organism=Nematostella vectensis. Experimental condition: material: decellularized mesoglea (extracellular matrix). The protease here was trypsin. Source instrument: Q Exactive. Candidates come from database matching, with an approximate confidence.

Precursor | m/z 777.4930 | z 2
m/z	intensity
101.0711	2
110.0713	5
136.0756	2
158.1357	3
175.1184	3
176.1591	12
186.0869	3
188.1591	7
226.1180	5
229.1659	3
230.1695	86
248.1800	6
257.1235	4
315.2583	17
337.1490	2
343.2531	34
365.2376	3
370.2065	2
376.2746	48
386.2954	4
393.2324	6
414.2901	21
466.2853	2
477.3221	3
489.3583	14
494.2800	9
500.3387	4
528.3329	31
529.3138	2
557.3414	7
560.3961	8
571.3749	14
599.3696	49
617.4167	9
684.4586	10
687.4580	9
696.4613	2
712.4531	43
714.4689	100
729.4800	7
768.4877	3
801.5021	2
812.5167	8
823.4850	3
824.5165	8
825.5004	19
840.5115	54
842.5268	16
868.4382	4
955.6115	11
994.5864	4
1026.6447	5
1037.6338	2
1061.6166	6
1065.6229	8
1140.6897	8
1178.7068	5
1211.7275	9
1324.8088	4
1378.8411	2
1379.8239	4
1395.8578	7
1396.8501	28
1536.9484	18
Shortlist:
1. (+229.16)-LANAIQPGAIK(+229.16) (prob. 0.99)
Modified residues: a TMT 6/10/11-plex tag on the N-terminus and a TMT 6/10/11-plex tag on K11; Monoisotopic mass: 1552.9707 Da; Mass error: +0.5 ppm; Bonds covered: 10 of 10
Marked peaks:
- y5, 714.4689
- cleaved tag, 230.1695
- b6, 840.5115
- b4, 599.3696
- y1, 376.2746
- b5, 712.4531
- b1, 343.2531
- b3, 528.3329
- b2, 414.2901
- y6-NH3, 825.5004
- a1, 315.2583
- y6, 842.5268
- a4, 571.3749
- y2, 489.3583
- y7, 955.6115
- a5, 684.4586
- y4, 617.4167
- y10, 1211.7275
- b9, 1065.6229
- y9, 1140.6897
- a6, 812.5167
- y3, 560.3961
- y8, 1026.6447
- b10, 1178.7068
- internal-QP, 226.1180
- a2, 386.2954
- a3, 500.3387
- b8, 994.5864
- internal-ANA, 257.1235
- b6-NH3, 823.4850
- precursor-H2O 2+, 768.4877
- internal-AN, 186.0869
- imm(Q), 101.0711
- a9, 1037.6338
- internal-ANAI, 370.2065